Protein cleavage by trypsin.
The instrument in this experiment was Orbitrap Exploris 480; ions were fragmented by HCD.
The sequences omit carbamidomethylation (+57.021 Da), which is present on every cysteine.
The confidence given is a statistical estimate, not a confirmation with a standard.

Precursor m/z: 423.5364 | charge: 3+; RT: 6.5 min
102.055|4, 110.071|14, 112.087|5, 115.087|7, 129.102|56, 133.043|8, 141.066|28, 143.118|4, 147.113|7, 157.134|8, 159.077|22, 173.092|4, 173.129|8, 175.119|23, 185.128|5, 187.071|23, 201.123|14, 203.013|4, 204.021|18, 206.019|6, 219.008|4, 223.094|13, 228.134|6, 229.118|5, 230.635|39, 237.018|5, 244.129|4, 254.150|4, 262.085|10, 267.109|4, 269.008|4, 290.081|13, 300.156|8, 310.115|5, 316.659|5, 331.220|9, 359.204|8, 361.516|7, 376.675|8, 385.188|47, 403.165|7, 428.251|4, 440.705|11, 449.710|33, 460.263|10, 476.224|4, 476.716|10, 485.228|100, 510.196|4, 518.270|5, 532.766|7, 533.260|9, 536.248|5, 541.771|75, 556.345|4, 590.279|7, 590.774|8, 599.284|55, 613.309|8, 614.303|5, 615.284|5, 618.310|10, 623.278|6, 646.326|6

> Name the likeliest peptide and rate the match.
ADLAEHGDERR (99%)

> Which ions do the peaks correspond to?
* 485.228 = y8++
* 541.771 = y9++
* 599.284 = y10++
* 385.188 = y6++
* 230.635 = y3++
* 449.710 = y7++
* 175.119 = y1
* 187.071 = b2
* 159.077 = a2
* 110.071 = imm H
* 201.123 = int(DL-CO)
* 440.705 = y7-H2O++
* 460.263 = y3
* 476.716 = y8-NH3++
* 331.220 = y2
* 533.260 = y9-NH3++
* 376.675 = y6-NH3++
* 300.156 = b3
* 590.774 = y10-NH3++
* 157.134 = int(LA-CO)
* 361.516 = y9+++
* 532.766 = y9-H2O++
* 590.279 = y10-H2O++
* 229.118 = int(DL)
* 185.128 = int(LA)
* 112.087 = imm R-NH3
* 615.284 = y5-NH3
* 316.659 = y5++
* 614.303 = y5-H2O
* 310.115 = int(HGD)
* 476.224 = y8-H2O++
* 102.055 = imm E
* 267.109 = int(EH)